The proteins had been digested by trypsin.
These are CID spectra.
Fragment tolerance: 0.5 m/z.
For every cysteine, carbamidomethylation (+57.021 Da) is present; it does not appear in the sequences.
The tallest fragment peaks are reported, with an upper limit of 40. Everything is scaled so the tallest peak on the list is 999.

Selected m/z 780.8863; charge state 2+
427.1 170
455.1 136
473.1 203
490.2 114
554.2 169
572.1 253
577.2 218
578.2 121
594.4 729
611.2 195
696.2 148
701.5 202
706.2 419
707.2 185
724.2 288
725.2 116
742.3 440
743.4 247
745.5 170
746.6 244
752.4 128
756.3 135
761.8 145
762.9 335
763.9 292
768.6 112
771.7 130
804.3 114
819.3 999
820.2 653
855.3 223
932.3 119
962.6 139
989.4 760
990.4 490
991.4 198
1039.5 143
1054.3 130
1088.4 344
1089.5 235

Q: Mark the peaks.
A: y4+ (490.2), y5+ (577.2), y6+ (706.2), y7+ (819.3), y8+ (932.3), y9+ (989.4), y10+ (1088.4), b4+ (473.1), b5+ (572.1), b7+ (742.3), b8+ (855.3), b4-H2O+ (455.1), b5-H2O+ (554.2), b6-H2O+ (611.2), b7-H2O+ (724.2), precursor-H2O++ (771.7), y6+ iso1 (707.2), b7-H2O+ iso1 (725.2), b7+ iso1 (743.4), y7+ iso1 (820.2), y9+ iso1 (990.4), y10+ iso1 (1089.5)

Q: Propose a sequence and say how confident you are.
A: EDDIVGILESDDIK
Confidence: near certain, 99%

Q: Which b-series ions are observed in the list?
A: b4, b5, b7 and b8.